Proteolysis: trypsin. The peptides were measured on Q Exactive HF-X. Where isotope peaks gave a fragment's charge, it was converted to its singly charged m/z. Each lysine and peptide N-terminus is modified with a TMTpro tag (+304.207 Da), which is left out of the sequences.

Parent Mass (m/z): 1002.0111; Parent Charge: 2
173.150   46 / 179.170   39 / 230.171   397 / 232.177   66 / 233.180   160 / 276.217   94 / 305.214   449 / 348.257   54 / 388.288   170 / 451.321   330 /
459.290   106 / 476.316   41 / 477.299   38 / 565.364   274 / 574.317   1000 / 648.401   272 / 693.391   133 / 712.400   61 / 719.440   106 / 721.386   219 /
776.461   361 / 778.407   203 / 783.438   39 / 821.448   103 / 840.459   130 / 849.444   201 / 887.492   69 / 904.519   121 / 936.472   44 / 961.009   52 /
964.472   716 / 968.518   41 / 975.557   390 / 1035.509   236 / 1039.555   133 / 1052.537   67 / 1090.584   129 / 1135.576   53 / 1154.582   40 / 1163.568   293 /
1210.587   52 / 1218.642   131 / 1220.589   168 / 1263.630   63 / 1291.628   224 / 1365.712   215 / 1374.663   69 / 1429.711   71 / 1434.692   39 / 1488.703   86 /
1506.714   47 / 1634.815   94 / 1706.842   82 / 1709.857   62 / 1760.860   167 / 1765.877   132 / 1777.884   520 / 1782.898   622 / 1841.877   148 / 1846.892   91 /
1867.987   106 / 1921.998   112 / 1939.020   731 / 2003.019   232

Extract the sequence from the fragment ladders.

The precursor sits at m/z 1002.0111 with charge 2+, so the neutral mass is 2002.008 Da.

y ladder, read from the C-terminal end, beginning with water plus a proton (19.018):
y1 451.321: +432.303 = K(+304.21)
y2 565.364: +114.043 = N
y3 712.400: +147.036 = M(+15.99)
y4 783.438: +71.038 = A
y5 840.459: +57.021 = G
y6 968.518: +128.059 = Q
y7 1039.555: +71.037 = A
y8 1154.582: +115.027 = D
y ion 1429.711: +275.129 = a gap, perhaps F + Q
From the last y ion up to MH+: 573.30 = a gap that this step does not resolve

Starting from a proton (1.007), the b series reads from the N-terminus:
b2 459.290: +458.283 = a gap, perhaps G + P, after taking off the terminal +304.21
b3 574.317: +115.027 = D
b4 721.386: +147.069 = F
b5 778.407: +57.021 = G
b6 849.444: +71.037 = A
b7 964.472: +115.028 = D
b8 1035.509: +71.037 = A
b9 1163.568: +128.059 = Q
b10 1220.589: +57.021 = G
b11 1291.628: +71.039 = A
Delta (MH+ - H2O - last b): 693.38 = a gap that this step does not resolve

Result: {458.283}DFGADAQGAM(ox)NK, incomplete where a mass is shown.

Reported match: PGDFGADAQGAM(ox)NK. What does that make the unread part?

458.283 = (tmtpro)-PG (calculated 458.281)
Calculated mass 2002.008 Da; observed 2002.008 Da.

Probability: 99%
Assignments: 451.321 = y1, 565.364 = y2, 712.400 = y3, 783.438 = y4, 840.459 = y5, 968.518 = y6, 1039.555 = y7, 1154.582 = y8, 1429.711 = y11, 459.290 = b2, 574.317 = b3, 721.386 = b4, 778.407 = b5, 849.444 = b6, 964.472 = b7, 1035.509 = b8, 1163.568 = b9, 1220.589 = b10, 1291.628 = b11, 648.401 = y3-64, 719.440 = y4-64, 776.461 = y5-64, 904.519 = y6-64, 975.557 = y7-64, 1090.584 = y8-64, 1218.642 = y10-64, 1365.712 = y11-64, 1374.663 = b12-64, 1488.703 = b13-64, 693.391 = a4, 821.448 = a6, 936.472 = a7, 1135.576 = a9, 1263.630 = a11, 2003.019 = parent, 305.214 = tag ion